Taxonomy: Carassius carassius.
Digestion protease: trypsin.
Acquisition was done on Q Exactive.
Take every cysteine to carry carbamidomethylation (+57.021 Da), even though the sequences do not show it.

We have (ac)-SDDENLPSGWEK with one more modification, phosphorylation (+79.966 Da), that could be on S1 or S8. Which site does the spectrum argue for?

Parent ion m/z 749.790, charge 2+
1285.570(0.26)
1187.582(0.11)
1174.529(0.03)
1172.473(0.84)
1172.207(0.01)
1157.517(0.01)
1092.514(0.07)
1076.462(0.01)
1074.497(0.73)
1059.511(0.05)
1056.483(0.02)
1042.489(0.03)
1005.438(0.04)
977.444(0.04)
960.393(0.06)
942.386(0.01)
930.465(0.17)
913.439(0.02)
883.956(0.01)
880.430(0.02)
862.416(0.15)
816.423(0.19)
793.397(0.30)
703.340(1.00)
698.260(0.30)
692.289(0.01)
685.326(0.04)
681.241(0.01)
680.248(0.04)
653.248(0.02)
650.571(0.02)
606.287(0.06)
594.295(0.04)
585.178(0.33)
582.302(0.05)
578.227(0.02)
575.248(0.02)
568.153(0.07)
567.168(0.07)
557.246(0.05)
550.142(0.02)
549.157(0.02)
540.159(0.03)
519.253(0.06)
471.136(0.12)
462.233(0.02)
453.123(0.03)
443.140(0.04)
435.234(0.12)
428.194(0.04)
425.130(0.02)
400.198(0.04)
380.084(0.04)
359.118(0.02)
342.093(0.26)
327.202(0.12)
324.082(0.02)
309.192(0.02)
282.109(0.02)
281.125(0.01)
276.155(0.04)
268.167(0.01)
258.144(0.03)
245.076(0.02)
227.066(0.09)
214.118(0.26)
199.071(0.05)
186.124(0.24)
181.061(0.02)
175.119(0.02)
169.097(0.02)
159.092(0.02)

Placement on S1 fits y6 at 703.340, y7 at 816.423 and y8 at 930.465; placement on S8 does not. The site of modification is S1; the peptide is (ac)-S(ph)DDENLPSGWEK.

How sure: almost certain
Peak identities:
mz,ion
159.092,Imm-W
227.066,b2-H3PO4
245.076,internal-DE
258.144,y2-H2O
276.155,y2
342.093,b3-H3PO4
359.118,internal-DEN
400.198,y7-NH3++
428.194,internal-PSGW
462.233,y3
471.136,b4-H3PO4
519.253,y4
585.178,b5-H3PO4
606.287,y5
685.326,y6-H2O
698.260,b6-H3PO4
703.340,y6
816.423,y7
913.439,y8-NH3
930.465,y8
1042.489,y9-NH3
1059.511,y9
1157.517,y10-NH3
1174.529,y10